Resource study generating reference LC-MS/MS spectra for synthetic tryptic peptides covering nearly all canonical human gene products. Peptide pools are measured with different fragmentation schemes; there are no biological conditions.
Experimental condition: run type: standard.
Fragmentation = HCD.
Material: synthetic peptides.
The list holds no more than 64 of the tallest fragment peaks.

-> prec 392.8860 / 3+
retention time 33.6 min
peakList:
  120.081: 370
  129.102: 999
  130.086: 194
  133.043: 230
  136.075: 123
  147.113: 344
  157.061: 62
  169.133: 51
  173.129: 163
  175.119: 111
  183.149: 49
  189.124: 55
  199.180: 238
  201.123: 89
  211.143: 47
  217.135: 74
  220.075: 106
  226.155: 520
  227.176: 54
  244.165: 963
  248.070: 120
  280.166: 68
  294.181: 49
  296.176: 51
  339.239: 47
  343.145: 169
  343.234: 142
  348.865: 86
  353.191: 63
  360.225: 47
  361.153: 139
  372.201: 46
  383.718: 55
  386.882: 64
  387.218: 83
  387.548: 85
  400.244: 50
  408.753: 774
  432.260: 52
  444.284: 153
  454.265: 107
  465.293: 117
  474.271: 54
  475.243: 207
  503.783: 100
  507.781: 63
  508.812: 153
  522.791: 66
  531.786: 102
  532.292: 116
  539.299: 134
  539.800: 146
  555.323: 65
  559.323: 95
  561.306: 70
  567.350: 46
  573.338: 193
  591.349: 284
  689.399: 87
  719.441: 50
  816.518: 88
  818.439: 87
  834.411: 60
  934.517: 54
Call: C(+57.02)SLPKFTVPK (0.99)
Modified residues: carbamidomethylation on C1 | Elemental formula: C54H89N13O14S | Theoretical neutral mass: 1175.6373 Da | Precursor error: -0.9 ppm | Bonds covered: 9 of 9 | Order taken from the database: none
Assigned peaks: 120.081: imm F | 129.102: y1-H2O | 130.086: y1-NH3 | 133.043: a1 | 147.113: y1 | 173.129: internal-SL-CO | 183.149: internal-LP-CO | 201.123: internal-SL | 211.143: internal-LP | 220.075: a2 | 226.155: y2-H2O | 244.165: y2 | 248.070: b2 | 296.176: y5²⁺ | 339.239: internal-LPK | 343.145: b3-H2O | 343.234: y3 | 360.225: y6²⁺ | 361.153: b3 | 386.882: p-H2O³⁺ | 387.218: p-H2O³⁺+i | 387.548: p-H2O³⁺+2i | 400.244: y7-NH3²⁺ | 408.753: y7²⁺ | 444.284: y4 | 465.293: y8²⁺ | 474.271: internal-PKFT | 508.812: y9²⁺ | 573.338: y5-H2O | 591.349: y5 | 719.441: y6 | 834.411: b7